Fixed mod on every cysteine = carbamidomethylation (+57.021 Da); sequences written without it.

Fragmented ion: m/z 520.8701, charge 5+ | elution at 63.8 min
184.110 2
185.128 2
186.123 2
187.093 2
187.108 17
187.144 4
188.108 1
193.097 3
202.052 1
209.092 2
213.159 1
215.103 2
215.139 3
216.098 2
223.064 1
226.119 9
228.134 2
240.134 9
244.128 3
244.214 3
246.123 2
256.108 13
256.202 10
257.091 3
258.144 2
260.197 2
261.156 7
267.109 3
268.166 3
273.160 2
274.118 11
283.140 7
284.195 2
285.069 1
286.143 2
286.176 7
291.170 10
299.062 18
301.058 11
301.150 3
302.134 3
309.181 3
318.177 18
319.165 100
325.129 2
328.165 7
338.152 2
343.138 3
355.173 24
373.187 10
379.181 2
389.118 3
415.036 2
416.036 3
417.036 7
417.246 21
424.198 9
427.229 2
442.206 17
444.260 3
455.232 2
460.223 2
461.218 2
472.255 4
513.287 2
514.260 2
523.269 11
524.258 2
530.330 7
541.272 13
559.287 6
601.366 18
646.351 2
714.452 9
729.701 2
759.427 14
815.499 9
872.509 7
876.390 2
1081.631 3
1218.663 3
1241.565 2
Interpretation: WSVVSVDGLNTSHHEHTIAIVGNK [0.99]
Molecular formula: C114H178N34O36; Mass error: -0.1 ppm; Explained intensity: 35%; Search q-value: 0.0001; Protein: Methionine aminopeptidase (map, P56102); Protein positions: 223-246; Organism: Helicobacter pylori; Neutral mass: 2599.314 Da; Order not shown by the fragments: W1-S2, V6-H13, H14-H16, N23-K24
Ions assigned:
261.156  y2
318.177  y3
417.246  y4
530.330  y5
601.366  y6
714.452  y7
815.499  y8
1218.663  y11
274.118  b2
373.187  b3
472.255  b4
559.287  b5
244.128  y2-NH3
301.150  y3-NH3
256.108  b2-H2O
355.173  b3-H2O
541.272  b5-H2O
246.123  a2
444.260  a4
268.166  SVV-H2O internal
284.195  AIV internal
286.176  SVV internal
302.134  SVD internal

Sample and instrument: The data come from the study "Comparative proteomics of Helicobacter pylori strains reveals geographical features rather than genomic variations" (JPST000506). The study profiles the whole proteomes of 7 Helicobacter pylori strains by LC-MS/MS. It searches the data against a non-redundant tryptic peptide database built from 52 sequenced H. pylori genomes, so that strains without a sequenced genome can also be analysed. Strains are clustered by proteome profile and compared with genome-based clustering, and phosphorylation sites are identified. Bacterial cell lysates digested with trypsin, with phosphopeptide analysis; LC-MS/MS on Q Exactive and TripleTOF 5600 instruments. Experimental condition: organism: Helicobacter pylori. The proteins underwent trypsin digestion.